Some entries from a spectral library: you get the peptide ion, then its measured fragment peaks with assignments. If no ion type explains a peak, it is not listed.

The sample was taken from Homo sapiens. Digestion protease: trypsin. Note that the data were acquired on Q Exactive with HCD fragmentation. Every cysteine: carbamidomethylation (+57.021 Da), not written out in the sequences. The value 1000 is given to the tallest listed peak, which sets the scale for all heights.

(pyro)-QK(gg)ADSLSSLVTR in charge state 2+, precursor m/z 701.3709
Peak: 175.119, Intensity: 372 <y1>;
Peak: 201.124, Intensity: 239 <internal SL>;
Peak: 276.167, Intensity: 489 <y2>;
Peak: 326.184, Intensity: 119 <a2>;
Peak: 354.178, Intensity: 700 <b2>;
Peak: 375.236, Intensity: 371 <y3>;
Peak: 425.215, Intensity: 227 <b3>;
Peak: 488.321, Intensity: 129 <y4>;
Peak: 540.240, Intensity: 132 <b4>;
Peak: 575.353, Intensity: 380 <y5>;
Peak: 662.385, Intensity: 1000 <y6>;
Peak: 775.469, Intensity: 386 <y7>;
Peak: 862.502, Intensity: 598 <y8>;
Peak: 977.529, Intensity: 601 <y9>;
Peak: 1048.565, Intensity: 755 <y10>
How sure: very strong

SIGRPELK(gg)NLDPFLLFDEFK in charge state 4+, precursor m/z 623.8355
Peak: 120.081, Intensity: 852 <imm. F>;
Peak: 129.103, Intensity: 197 <y1-18>;
Peak: 130.087, Intensity: 137 <y1-17>;
Peak: 147.113, Intensity: 239 <y1>;
Peak: 173.129, Intensity: 1000 <a2>;
Peak: 200.139, Intensity: 71 <internal NL-28>;
Peak: 201.124, Intensity: 231 <b2>;
Peak: 217.134, Intensity: 303 <internal PF-28>;
Peak: 228.134, Intensity: 118 <internal NL>;
Peak: 233.165, Intensity: 139 <internal FL-28>;
Peak: 245.078, Intensity: 80 <internal DE>;
Peak: 245.129, Intensity: 246 <internal PF>;
Peak: 261.160, Intensity: 86 <internal FL>;
Peak: 263.103, Intensity: 130 <internal FD>;
Peak: 294.182, Intensity: 314 <y2>;
Peak: 358.213, Intensity: 85 <internal PFL>;
Peak: 392.146, Intensity: 153 <internal FDE>;
Peak: 405.214, Intensity: 135 <y3-18>;
Peak: 414.248, Intensity: 140 <b4>;
Peak: 423.224, Intensity: 99 <y3>;
Peak: 538.252, Intensity: 200 <y4>;
Peak: 669.366, Intensity: 86 <b11^2+>;
Peak: 685.321, Intensity: 475 <y5>;
Peak: 753.429, Intensity: 107 <b7>;
Peak: 791.424, Intensity: 211 <b13^2+>;
Peak: 798.405, Intensity: 328 <y6>;
Peak: 911.489, Intensity: 164 <y7>
How sure: very strong

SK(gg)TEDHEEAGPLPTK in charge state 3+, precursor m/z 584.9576
Peak: 110.072, Intensity: 331 <imm. H>;
Peak: 129.103, Intensity: 400 <y1-18>;
Peak: 130.087, Intensity: 216 <y1-17>;
Peak: 147.113, Intensity: 382 <y1>;
Peak: 248.161, Intensity: 188 <y2>;
Peak: 327.204, Intensity: 156 <y3-18>;
Peak: 345.214, Intensity: 1000 <y3>;
Peak: 539.782, Intensity: 126 <y10^2+>;
Peak: 599.754, Intensity: 128 <b10^2+>;
Peak: 612.373, Intensity: 158 <y6>;
Peak: 683.412, Intensity: 199 <y7>;
Peak: 703.334, Intensity: 157 <y13-18^2+>;
Peak: 712.340, Intensity: 555 <y13^2+>;
Peak: 812.450, Intensity: 148 <y8>;
Peak: 941.496, Intensity: 125 <y9>
How sure: strong

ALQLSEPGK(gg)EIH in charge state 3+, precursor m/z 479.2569
Peak: 101.072, Intensity: 274 <imm. Q>;
Peak: 102.056, Intensity: 164 <imm. E>;
Peak: 110.072, Intensity: 247 <imm. H>;
Peak: 156.077, Intensity: 505 <y1>;
Peak: 157.134, Intensity: 1000 <a2>;
Peak: 173.129, Intensity: 66 <internal LS-28>;
Peak: 183.113, Intensity: 90 <internal LS-18>;
Peak: 185.129, Intensity: 304 <b2>;
Peak: 189.087, Intensity: 69 <internal SE-28>;
Peak: 199.071, Intensity: 121 <internal SE-18>;
Peak: 201.124, Intensity: 74 <internal LS>;
Peak: 214.155, Intensity: 205 <internal LQ-28>;
Peak: 217.082, Intensity: 130 <internal SE>;
Peak: 242.150, Intensity: 177 <internal LQ>;
Peak: 269.161, Intensity: 149 <y2>;
Peak: 313.189, Intensity: 86 <b3>;
Peak: 397.221, Intensity: 57 <internal PGK(gg)>;
Peak: 397.712, Intensity: 566 <y6^2+>;
Peak: 453.226, Intensity: 55 <y7-18^2+>;
Peak: 526.263, Intensity: 146 <internal EPGK(gg)>;
Peak: 617.316, Intensity: 80 <y10-18^2+>;
Peak: 639.349, Intensity: 208 <internal PGK(gg)EI>;
Peak: 697.365, Intensity: 87 <y5>;
Peak: 794.418, Intensity: 440 <y6>;
Peak: 1010.492, Intensity: 83 <y8>
How sure: very strong